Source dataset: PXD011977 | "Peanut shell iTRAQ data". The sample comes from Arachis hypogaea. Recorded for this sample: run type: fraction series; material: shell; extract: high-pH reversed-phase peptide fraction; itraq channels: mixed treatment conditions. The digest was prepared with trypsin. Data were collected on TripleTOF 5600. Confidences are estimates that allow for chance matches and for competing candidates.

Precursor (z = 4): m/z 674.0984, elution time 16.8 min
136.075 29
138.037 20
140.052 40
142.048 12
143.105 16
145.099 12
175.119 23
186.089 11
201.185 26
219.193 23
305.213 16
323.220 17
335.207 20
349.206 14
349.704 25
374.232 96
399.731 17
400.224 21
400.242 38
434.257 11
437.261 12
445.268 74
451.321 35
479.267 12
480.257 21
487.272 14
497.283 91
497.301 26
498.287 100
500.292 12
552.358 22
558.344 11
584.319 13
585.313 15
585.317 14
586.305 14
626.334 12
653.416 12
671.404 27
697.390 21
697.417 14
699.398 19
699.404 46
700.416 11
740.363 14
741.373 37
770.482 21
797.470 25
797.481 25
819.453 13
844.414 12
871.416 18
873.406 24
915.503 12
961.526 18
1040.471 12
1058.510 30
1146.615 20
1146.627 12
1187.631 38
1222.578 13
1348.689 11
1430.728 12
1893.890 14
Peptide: [+304.2054]-RGTEAPGVDAN[+0.9840]GNSFDFTTK[+304.2054]
Match probability: 0.70
Also possible: [+304.2054]-RGTEAPGVDANGNSFDFTTK[+304.2054] picked at isotope +1, 0.10; [+304.2054]-RGTEAPGVDANGN[+0.9840]SFDFTTK[+304.2054], 0.05
Assigned peaks for the leading candidate: [(305.213, "intact tag"), (451.321, "y1"), (487.272, "b7++"), (552.358, "y2"), (585.313, "b9-H2O++"), (653.416, "y3"), (819.453, "b5"), (915.503, "y5"), (1187.631, "b9"), (1430.728, "b12"), (1893.890, "b16")]